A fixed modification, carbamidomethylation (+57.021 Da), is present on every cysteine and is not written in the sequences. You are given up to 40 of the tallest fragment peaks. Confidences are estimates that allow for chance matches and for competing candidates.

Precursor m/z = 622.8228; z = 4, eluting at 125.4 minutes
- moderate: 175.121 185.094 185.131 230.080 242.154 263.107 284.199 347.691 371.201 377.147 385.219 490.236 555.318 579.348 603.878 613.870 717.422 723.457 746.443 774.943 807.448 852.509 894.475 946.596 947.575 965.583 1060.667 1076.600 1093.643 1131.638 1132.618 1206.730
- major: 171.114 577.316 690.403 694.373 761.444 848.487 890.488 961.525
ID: LALNVMADNFVFDGSSLPADVHR
Estimated probability: 60%
Fragment ions:
175.121	y1
694.373	y6
347.691	y6 2+
807.448	y7
894.475	y8
185.131	b2

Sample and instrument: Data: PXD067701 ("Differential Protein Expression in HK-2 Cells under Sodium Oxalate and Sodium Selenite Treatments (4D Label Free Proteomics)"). Species of origin: Homo sapiens. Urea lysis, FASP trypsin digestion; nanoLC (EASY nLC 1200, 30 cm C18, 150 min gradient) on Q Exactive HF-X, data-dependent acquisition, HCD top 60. Experimental condition: strain: HK-2; material: cells. The proteins had been digested by trypsin. Fragmentation technique: HCD.